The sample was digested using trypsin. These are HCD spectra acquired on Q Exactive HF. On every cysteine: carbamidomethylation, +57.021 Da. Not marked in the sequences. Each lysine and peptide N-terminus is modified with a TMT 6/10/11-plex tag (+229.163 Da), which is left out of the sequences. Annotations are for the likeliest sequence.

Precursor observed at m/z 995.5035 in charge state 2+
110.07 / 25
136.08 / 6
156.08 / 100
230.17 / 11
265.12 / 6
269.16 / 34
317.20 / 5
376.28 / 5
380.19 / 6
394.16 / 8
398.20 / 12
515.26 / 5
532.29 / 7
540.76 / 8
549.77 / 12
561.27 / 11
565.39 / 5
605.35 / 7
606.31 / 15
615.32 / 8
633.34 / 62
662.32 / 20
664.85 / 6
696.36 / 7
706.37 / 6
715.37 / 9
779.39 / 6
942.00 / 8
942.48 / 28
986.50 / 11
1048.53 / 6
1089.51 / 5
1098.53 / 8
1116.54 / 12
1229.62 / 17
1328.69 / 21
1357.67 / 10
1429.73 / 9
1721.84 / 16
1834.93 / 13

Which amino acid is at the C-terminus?
Residue: histidine (H).

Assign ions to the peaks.
110.07 -> immonium H | 136.08 -> immonium Y | 156.08 -> y1 | 230.17 -> intact tag | 265.12 -> int TY | 269.16 -> y2 | 317.20 -> b1 | 380.19 -> y3-H2O | 394.16 -> int TYE | 398.20 -> y3 | 532.29 -> b4 | 561.27 -> y4 | 605.35 -> a5 | 633.34 -> b5 | 662.32 -> y5 | 942.48 -> b8 | 986.50 -> parent-H2O++ | 1048.53 -> y9 | 1098.53 -> b10-H2O | 1116.54 -> b10 | 1229.62 -> b11 | 1328.69 -> b12 | 1357.67 -> y12 | 1429.73 -> b13 | 1721.84 -> b15 | 1834.93 -> b16

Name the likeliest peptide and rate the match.
STGGTPPDSSLVTYELH (very strong, 99%)

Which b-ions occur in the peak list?
b1, b4, b5, b8, b10, b11, b12, b13, b15 and b16.

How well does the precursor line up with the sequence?
Theoretical m/z = 995.5020, thus error = +1.5 ppm.